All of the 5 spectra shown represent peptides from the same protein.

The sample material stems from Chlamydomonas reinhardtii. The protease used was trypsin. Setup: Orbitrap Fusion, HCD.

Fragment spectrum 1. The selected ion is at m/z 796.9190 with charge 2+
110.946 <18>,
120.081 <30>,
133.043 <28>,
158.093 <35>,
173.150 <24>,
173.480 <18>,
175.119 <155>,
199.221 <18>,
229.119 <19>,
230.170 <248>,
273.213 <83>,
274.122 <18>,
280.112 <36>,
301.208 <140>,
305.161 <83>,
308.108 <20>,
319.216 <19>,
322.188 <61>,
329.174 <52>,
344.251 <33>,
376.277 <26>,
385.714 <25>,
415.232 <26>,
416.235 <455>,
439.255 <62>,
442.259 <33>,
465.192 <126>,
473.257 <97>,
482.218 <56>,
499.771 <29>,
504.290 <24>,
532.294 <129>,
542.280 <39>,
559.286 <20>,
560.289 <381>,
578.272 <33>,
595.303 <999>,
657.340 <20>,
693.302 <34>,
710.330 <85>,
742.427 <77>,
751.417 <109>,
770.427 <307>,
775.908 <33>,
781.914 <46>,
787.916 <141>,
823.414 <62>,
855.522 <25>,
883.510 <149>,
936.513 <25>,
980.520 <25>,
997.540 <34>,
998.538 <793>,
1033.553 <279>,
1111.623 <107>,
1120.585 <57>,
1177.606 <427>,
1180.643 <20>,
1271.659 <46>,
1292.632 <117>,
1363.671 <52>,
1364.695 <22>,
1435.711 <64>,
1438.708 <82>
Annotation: 175.119: y1, 322.188: y2, 482.218: y3, 595.303: y4, 710.330: y5, 823.414: y6, 1033.553: y8, 1120.585: y9, 1177.606: y10, 1292.632: y11, 301.208: b1, 416.235: b2, 473.257: b3, 560.289: b4, 657.340: b5, 770.427: b6, 883.510: b7, 998.538: b8, 1111.623: b9, 1271.659: b10, 158.093: y1-NH3, 305.161: y2-NH3, 465.192: y3-NH3, 578.272: y4-NH3, 693.302: y5-NH3, 542.280: b4-H2O, 980.520: b8-H2O, 273.213: a1, 532.294: a4, 742.427: a6, 787.916: precursor-H2O²⁺, 229.119: int ID, 274.122: int IC(cam), 280.112: int C(cam)F-CO, 308.108: int C(cam)F, 439.255: int PIID, 120.081: Imm-F, 133.043: Imm-C(cam), 230.170: whole tag
Suggested sequence: (tmt)-ADGSPIIDIC(cam)FR
ID confidence: high, 99%
Other candidates: none

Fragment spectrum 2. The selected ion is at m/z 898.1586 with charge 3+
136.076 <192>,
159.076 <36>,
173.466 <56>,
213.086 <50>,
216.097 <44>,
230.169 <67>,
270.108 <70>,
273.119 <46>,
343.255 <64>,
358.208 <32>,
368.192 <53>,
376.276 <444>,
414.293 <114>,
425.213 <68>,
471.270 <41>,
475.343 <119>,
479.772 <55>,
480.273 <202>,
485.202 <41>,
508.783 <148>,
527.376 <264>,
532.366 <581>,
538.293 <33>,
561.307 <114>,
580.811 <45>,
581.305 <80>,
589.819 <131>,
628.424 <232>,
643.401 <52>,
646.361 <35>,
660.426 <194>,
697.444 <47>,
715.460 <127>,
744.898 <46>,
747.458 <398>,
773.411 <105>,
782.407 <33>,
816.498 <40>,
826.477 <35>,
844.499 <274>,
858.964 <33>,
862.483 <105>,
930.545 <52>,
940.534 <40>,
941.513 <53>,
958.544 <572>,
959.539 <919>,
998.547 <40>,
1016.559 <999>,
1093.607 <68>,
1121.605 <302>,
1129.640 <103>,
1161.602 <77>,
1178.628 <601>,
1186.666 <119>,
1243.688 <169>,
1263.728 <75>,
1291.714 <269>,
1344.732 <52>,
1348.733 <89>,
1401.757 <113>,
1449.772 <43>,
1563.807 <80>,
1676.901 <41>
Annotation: 376.276: y1, 475.343: y2, 532.366: y3, 660.426: y4, 747.458: y5, 862.483: y6, 959.539: y7, 480.273: y7²⁺, 1016.559: y8, 508.783: y8²⁺, 1129.640: y9, 1186.666: y10, 1243.688: y11, 1344.732: y12, 1401.757: y13, 343.255: b1, 414.293: b2, 527.376: b3, 628.424: b4, 715.460: b5, 844.499: b6, 958.544: b7, 1121.605: b8, 1178.628: b9, 1291.714: b10, 1348.733: b11, 1449.772: b12, 1676.901: b15, 643.401: y4-NH3, 471.270: y7-H2O²⁺, 998.547: y8-H2O, 858.964: y16-H2O²⁺, 697.444: b5-H2O, 940.534: b7-H2O, 941.513: b7-NH3, 1161.602: b9-NH3, 930.545: a7, 1093.607: a8, 159.076: int GT, 213.086: int PD, 216.097: int SQ, 270.108: int GPD, 273.119: int SQG, 485.202: int PDSQG, 136.076: Imm-Y, 230.169: whole tag
Suggested sequence: (tmt)-LAITSENYGLGTGGLGPDSQGVK(tmt)
ID confidence: high, 99%
Other candidates: none

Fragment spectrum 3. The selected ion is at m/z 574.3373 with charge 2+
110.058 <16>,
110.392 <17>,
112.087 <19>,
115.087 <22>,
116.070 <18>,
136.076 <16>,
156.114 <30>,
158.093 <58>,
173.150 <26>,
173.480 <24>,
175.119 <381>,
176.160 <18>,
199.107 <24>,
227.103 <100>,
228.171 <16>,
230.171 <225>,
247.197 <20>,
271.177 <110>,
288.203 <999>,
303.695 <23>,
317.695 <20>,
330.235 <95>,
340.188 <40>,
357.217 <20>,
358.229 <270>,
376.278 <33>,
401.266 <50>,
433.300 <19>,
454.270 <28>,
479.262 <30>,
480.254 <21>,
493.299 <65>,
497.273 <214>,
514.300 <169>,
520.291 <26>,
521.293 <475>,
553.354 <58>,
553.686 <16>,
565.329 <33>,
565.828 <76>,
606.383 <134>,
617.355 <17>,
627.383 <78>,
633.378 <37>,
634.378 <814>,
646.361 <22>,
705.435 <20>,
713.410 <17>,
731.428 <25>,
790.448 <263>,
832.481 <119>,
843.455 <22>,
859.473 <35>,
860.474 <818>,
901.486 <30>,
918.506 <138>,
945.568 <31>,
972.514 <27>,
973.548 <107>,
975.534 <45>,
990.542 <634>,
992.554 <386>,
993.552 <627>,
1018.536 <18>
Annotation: 175.119: y1, 288.203: y2, 514.300: y4, 627.383: y5, 790.448: y6, 358.229: b1, 521.293: b2, 634.378: b3, 731.428: b4, 860.474: b5, 973.548: b6, 158.093: y1-NH3, 271.177: y2-NH3, 497.273: y4-NH3, 617.355: b3-NH3, 330.235: a1, 493.299: a2, 606.383: a3, 832.481: a5, 945.568: a6, 565.329: precursor-H2O²⁺, 565.828: precursor-NH3²⁺, 199.107: int PE-CO, 227.103: int PE, 340.188: int IPE, 112.087: Imm-R-NH3, 136.076: Imm-Y, 230.171: whole tag
Suggested sequence: (tmt)-QYIPELR
ID confidence: high, 98%
Other candidates: none

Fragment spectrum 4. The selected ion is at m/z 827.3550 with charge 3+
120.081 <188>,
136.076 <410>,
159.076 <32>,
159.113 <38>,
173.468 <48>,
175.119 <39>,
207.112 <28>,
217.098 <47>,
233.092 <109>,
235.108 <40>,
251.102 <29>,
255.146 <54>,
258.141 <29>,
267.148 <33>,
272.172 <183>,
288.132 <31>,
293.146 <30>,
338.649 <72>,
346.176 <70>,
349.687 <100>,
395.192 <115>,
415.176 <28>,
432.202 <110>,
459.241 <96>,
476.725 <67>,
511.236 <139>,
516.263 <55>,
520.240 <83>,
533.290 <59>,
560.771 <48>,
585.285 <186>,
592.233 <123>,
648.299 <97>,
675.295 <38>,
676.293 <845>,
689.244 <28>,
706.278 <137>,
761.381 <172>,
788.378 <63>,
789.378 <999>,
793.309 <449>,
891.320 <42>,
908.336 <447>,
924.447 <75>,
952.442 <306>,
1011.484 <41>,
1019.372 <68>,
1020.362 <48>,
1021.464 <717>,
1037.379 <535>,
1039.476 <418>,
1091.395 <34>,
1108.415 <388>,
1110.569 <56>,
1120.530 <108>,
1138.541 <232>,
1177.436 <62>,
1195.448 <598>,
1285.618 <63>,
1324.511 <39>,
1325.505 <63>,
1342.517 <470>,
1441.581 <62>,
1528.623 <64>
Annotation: 175.119: y1, 272.172: y2, 432.202: y3, 592.233: y4, 706.278: y5, 793.309: y6, 908.336: y7, 1037.379: y8, 1108.415: y9, 1195.448: y10, 1342.517: y11, 1441.581: y12, 1528.623: y13, 459.241: b3, 516.263: b4, 676.293: b5, 789.378: b6, 952.442: b7, 1039.476: b8, 1138.541: b9, 1285.618: b10, 255.146: y2-NH3, 415.176: y3-NH3, 689.244: y5-NH3, 1019.372: y8-H2O, 1020.362: y8-NH3, 1091.395: y9-NH3, 1177.436: y10-H2O, 1324.511: y11-H2O, 1021.464: b8-H2O, 1120.530: b9-H2O, 648.299: a5, 761.381: a6, 924.447: a7, 1011.484: a8, 159.076: int SA, 207.112: int FS-CO, 217.098: int FS-H2O, 233.092: int YS-H2O, 235.108: int FS, 251.102: int YS, 120.081: Imm-F, 136.076: Imm-Y
Suggested sequence: (tmt)-GGDGC(cam)LYSVFSAEDSNC(cam)C(cam)PR
ID confidence: high, 99%
Other candidates: none

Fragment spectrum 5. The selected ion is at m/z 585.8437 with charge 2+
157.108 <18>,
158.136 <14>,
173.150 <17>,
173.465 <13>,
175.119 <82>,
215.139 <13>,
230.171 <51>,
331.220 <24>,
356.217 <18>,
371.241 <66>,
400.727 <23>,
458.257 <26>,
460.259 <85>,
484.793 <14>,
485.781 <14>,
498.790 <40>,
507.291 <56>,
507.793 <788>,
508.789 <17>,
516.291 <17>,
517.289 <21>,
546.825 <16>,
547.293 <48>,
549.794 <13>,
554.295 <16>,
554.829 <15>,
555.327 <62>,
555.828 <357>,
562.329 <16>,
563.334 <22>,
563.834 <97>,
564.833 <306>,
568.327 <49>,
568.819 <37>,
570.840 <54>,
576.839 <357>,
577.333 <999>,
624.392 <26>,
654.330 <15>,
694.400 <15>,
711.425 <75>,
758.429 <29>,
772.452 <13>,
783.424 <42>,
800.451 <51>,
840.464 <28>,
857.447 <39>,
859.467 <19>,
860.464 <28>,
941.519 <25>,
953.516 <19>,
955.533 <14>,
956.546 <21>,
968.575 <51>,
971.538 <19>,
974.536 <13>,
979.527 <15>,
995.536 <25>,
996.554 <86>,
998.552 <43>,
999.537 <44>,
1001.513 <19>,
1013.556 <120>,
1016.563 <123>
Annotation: 175.119: y1, 371.241: y3, 624.392: y5, 711.425: y6, 356.217: y6²⁺, 840.464: y7, 331.220: b1, 460.259: b2, 547.293: b3, 800.451: b5, 400.727: b5²⁺, 996.554: b7, 498.790: b7²⁺, 157.108: y1-H2O, 694.400: y6-NH3, 783.424: b5-NH3, 979.527: b7-NH3, 772.452: a5, 968.575: a7, 576.839: precursor-H2O²⁺, 577.333: precursor-NH3²⁺, 230.171: whole tag
Suggested sequence: (tmt)-TESPRPVR
ID confidence: fairly high, 90%
Other candidates: none

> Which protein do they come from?
Pherophorin domain-containing protein (CHLRE_04g221450v5, A0A2K3DUA6).

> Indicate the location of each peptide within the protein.
QYIPELR (335-341), LAITSENYGLGTGGLGPDSQGVK (590-612), TESPRPVR (651-658), ADGSPIIDICFR (698-709), GGDGCLYSVFSAEDSNCCPR (727-746).

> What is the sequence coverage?
The sequence coverage is 70 of 756 residues, equal to 9%.